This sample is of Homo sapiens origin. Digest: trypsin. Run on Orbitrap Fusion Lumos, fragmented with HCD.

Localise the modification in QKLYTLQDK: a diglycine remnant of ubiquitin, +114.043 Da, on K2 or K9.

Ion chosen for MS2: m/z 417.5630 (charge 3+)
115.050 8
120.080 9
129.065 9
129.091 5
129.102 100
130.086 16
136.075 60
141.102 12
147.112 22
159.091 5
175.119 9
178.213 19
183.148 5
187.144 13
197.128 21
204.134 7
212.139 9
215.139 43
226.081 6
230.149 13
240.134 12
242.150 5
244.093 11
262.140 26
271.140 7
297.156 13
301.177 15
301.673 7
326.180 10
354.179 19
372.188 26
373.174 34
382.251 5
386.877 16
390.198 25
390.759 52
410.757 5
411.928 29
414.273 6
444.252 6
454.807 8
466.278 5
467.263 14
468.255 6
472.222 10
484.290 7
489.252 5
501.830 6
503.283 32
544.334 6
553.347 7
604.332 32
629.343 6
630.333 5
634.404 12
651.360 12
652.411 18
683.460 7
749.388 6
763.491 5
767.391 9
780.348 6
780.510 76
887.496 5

When tested against y2+ at 262.140, y4+ at 503.283 and y5+ at 604.332, the placement at K2 holds and the placement at K9 does not. The modification lies on K2, hence QK(gg)LYTLQDK.

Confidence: 0.99
Marked peaks:
m/z 147.11: y1+
m/z 262.14: y2+
m/z 390.20: y3+
m/z 503.28: y4+
m/z 604.33: y5+
m/z 767.39: y6+
m/z 484.29: b3+
m/z 129.10: y1-H2O+
m/z 130.09: y1-NH3+
m/z 372.19: y3-H2O+
m/z 373.17: y3-NH3+
m/z 749.39: y6-H2O+
m/z 354.18: b2-NH3+
m/z 466.28: b3-H2O+
m/z 467.26: b3-NH3+
m/z 629.34: b4-H2O+
m/z 630.33: b4-NH3+
m/z 136.08: imm. Y